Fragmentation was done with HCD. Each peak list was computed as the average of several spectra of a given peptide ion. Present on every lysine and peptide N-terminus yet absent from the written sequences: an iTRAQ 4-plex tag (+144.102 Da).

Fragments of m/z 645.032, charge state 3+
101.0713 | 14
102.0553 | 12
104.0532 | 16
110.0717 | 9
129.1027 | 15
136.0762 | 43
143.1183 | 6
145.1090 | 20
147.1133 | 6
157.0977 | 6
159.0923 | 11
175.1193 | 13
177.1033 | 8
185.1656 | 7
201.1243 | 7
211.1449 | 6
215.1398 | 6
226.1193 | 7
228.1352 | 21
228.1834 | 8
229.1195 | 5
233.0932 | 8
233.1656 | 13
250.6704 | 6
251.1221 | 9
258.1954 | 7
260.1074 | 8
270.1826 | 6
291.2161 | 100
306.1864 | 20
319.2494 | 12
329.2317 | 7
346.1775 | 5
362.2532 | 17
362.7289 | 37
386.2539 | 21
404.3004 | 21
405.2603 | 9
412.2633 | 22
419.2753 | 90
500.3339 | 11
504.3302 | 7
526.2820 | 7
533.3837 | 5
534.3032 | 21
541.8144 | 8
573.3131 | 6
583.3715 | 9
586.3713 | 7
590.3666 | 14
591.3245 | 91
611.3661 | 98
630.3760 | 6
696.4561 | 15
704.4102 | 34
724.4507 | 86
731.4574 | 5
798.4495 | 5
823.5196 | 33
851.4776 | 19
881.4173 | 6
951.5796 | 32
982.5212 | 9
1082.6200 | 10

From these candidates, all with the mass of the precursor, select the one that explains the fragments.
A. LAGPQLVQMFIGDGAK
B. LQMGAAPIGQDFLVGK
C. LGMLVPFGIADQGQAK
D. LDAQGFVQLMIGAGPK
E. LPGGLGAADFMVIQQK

Option A, LAGPQLVQMFIGDGAK. Count the b and y ions that match: 16 for A, 3 for B, 3 for C, 2 for D and 4 for E.

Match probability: 0.99
Peak assignments:
y1: 291.2161
y2: 362.2532
y3: 419.2753
y4: 534.3032
y5: 591.3245
y6: 704.4102
y7: 851.4776
y8: 982.5212
b1: 258.1954
b2: 329.2317
b3: 386.2539
b5: 611.3661
b6: 724.4507
b7: 823.5196
b8: 951.5796
b9: 1082.6200
y5-H2O: 573.3131
a5: 583.3715
a6: 696.4561
internal-PQ: 226.1193
internal-VQ: 228.1352
internal-QM: 260.1074
immonium Q: 101.0713
immonium M: 104.0532
cleaved tag: 145.1090